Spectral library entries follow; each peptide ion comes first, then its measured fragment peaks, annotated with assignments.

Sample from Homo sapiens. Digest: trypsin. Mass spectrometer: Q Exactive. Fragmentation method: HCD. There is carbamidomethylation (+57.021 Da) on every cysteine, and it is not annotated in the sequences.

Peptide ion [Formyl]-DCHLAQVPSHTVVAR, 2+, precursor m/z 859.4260
- 110.071(31.7) [Imm-H]
- 120.081(2.6)
- 129.102(39.3)
- 129.402(2.7)
- 130.086(2.9)
- 136.075(6.0)
- 147.112(11.8)
- 157.133(2.9) [int(LA-CO)]
- 175.119(17.3) [y1]
- 185.128(7.1) [int(LA)]
- 186.123(6.5)
- 197.128(2.3) [int(VP)]
- 200.138(1.8)
- 218.150(2.2)
- 227.102(3.4)
- 229.117(2.8)
- 237.134(3.0)
- 246.155(2.4) [y2]
- 251.149(1.9) [int(HL)]
- 258.144(3.2)
- 272.172(2.5)
- 273.155(5.8)
- 284.196(2.6)
- 298.097(2.2) [int(CH)]
- 303.882(10.5)
- 312.177(2.0)
- 350.108(6.7)
- 399.234(3.3)
- 413.122(9.6) [a3]
- 441.118(55.1) [b3]
- 443.235(2.9)
- 444.291(2.6) [y4]
- 452.703(1.9)
- 519.276(2.2)
- 526.206(7.5) [a4]
- 554.201(38.3) [b4]
- 556.318(10.9)
- 559.211(2.0)
- 625.238(28.2) [b5]
- 642.266(7.3)
- 644.430(3.1)
- 660.306(5.8)
- 675.334(1.9)
- 682.291(3.1)
- 682.397(1.9) [y6]
- 687.305(2.9)
- 707.897(5.8) [y13²⁺]
- 708.364(12.8)
- 753.296(28.8) [b6]
- 773.349(2.4)
- 775.869(2.4)
- 785.391(18.1)
- 788.416(2.2)
- 790.296(1.9)
- 801.346(8.4)
- 805.394(2.2)
- 810.325(2.0)
- 814.411(3.2)
- 819.902(2.3)
- 824.367(2.3) [a7]
- 827.914(2.6)
- 841.407(1.9)
- 844.407(1.9)
- 848.470(2.1) [y8-H2O]
- 850.412(3.3) [prec-H2O²⁺]
- 850.906(23.0) [prec-NH3²⁺]
- 852.366(21.0) [b7]
- 853.723(3.3)
- 854.055(11.8)
- 866.482(100.0) [y8]
- 888.915(2.6)
- 904.396(6.3)
- 913.484(12.6)
- 948.526(2.0) [y9-NH3]
- 965.553(30.8) [y9]
- 1010.471(14.2)
- 1011.455(3.4)
- 1026.564(6.2)
- 1036.505(2.6)
- 1067.973(2.1)
- 1076.579(1.9) [y10-NH3]
- 1093.608(31.8) [y10]
- 1147.615(3.3) [y11-NH3]
- 1153.500(2.1)
- 1160.571(7.9)
- 1161.585(20.5)
- 1164.646(67.6) [y11]
- 1182.065(2.8)
- 1186.590(9.3)
- 1277.731(20.7) [y12]
- 1319.602(6.6)
- 1330.596(2.4)
- 1349.677(2.4)
- 1394.588(3.6)
- 1418.739(1.9)
- 1432.686(3.3)
- 1433.723(2.1)
- 1544.729(2.1)
- 1550.733(1.9)
- 1561.715(2.2)
Match confidence: good

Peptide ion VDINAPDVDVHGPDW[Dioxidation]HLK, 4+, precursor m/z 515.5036
- 102.055(7.9)
- 110.071(54.6) [Imm-H]
- 120.081(14.1)
- 129.102(30.8) [y1-H2O]
- 130.086(15.7) [y1-NH3]
- 136.075(8.2)
- 141.066(10.8)
- 141.102(12.0) [int(AP-CO)]
- 147.113(23.6) [y1]
- 158.092(30.1) [int(NA-CO)]
- 159.076(9.3)
- 159.091(31.6) [Imm-W]
- 166.061(3.5)
- 169.097(19.7) [int(AP)]
- 175.119(6.1)
- 183.113(8.4)
- 185.092(10.0) [int(PD-CO)]
- 185.165(3.9)
- 186.087(19.1) [int(NA)]
- 187.071(10.7)
- 187.107(36.3) [a2]
- 197.128(6.0)
- 201.123(59.0) [int(DI-CO)]
- 204.113(8.1)
- 208.124(6.1)
- 211.107(7.0)
- 213.087(28.4) [int(PD)]
- 215.103(47.5) [b2]
- 215.139(6.4)
- 228.134(27.5) [int(IN)]
- 229.118(18.7) [int(DI)]
- 237.135(10.9) [int(VH)]
- 260.196(15.3) [y2]
- 298.119(14.9)
- 299.171(8.2) [int(INA)]
- 303.881(6.1)
- 310.175(7.2) [b3-H2O]
- 312.155(9.3) [int(PDV)]
- 315.145(34.7)
- 327.164(3.7)
- 328.186(14.0) [b3]
- 329.668(6.5)
- 330.129(15.3) [int(DVD)]
- 332.158(7.5)
- 343.161(28.1) [int(DIN)]
- 350.113(7.8)
- 352.161(6.5) [int(DVH)]
- 367.139(10.8)
- 384.166(53.7)
- 385.149(3.7)
- 397.255(3.5) [y3]
- 400.182(19.5)
- 402.176(21.4)
- 414.198(17.0) [int(DINA)]
- 427.182(40.6) [int(PDVD)]
- 442.227(15.2) [b4]
- 442.715(9.2) [y7²⁺]
- 474.266(7.0)
- 475.250(3.5)
- 497.247(3.8)
- 510.243(6.0)
- 511.246(48.5) [y8²⁺]
- 513.267(18.0) [b5]
- 526.250(10.6) [int(PDVDV)]
- 554.245(11.3)
- 560.779(15.9) [y9²⁺]
- 579.286(6.5) [b11-H2O²⁺]
- 598.295(3.8) [y4-NH3]
- 615.323(17.9) [y4]
- 618.292(22.8) [y10²⁺]
- 619.392(7.8)
- 625.234(6.8)
- 630.275(13.7)
- 644.273(11.7)
- 648.311(13.9)
- 653.311(20.7)
- 663.308(14.1) [int(PDVDVH)]
- 666.321(12.1)
- 667.827(27.3) [y11²⁺]
- 686.814(3.6)
- 700.811(7.1)
- 710.320(8.7)
- 716.334(3.6) [y12-H2O²⁺]
- 716.837(7.4)
- 720.328(7.9)
- 725.340(47.0) [b7]
- 738.316(10.1)
- 761.390(8.5)
- 764.859(8.9) [y13-H2O²⁺]
- 766.396(17.0)
- 773.866(64.2) [y13²⁺]
- 809.387(13.7) [y14²⁺]
- 814.373(3.7)
- 827.403(28.4) [y6]
- 857.892(9.6) [y15-NH3²⁺]
- 866.411(18.4) [y15²⁺]
- 884.424(100.0) [y7]
- 1021.483(45.8) [y8]
- 1120.548(8.0) [y9]
- 1235.573(14.0) [y10]
Match confidence: good